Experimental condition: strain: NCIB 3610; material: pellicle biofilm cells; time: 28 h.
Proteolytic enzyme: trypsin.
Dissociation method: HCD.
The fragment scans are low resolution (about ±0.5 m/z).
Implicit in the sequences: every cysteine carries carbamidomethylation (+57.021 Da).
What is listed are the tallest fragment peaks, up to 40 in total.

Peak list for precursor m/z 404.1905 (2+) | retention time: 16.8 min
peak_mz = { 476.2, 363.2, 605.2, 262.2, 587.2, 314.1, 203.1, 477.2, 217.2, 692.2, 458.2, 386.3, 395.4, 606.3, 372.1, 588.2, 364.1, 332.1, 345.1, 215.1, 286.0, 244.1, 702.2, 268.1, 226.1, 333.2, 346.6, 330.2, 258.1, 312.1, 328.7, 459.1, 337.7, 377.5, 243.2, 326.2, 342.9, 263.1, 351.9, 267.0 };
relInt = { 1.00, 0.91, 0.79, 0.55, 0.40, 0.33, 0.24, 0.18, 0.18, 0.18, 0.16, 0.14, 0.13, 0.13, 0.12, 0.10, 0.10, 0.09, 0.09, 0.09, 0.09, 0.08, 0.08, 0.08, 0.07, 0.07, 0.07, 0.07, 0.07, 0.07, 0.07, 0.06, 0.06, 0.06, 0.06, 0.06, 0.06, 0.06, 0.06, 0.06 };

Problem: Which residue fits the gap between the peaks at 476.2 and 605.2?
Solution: That is a gap of 129.0, so it matches glutamate (E) (residue mass 129.0).

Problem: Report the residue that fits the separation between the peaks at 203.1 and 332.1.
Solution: The gap comes to 129.0. The residue that fits is glutamate (E), residue mass 129.0.

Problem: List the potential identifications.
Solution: DSELTDK (confidence 0.99)

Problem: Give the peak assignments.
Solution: 476.2 (y4), 363.2 (y3), 605.2 (y5), 262.2 (y2), 314.1 (b3-H2O), 203.1 (b2), 477.2 (y4 isotope), 692.2 (y6), 458.2 (y4-H2O), 395.4 (p-H2O++), 606.3 (y5 isotope), 364.1 (y3 isotope), 332.1 (b3), 345.1 (y3-H2O), 244.1 (y2-H2O), 346.6 (y6++)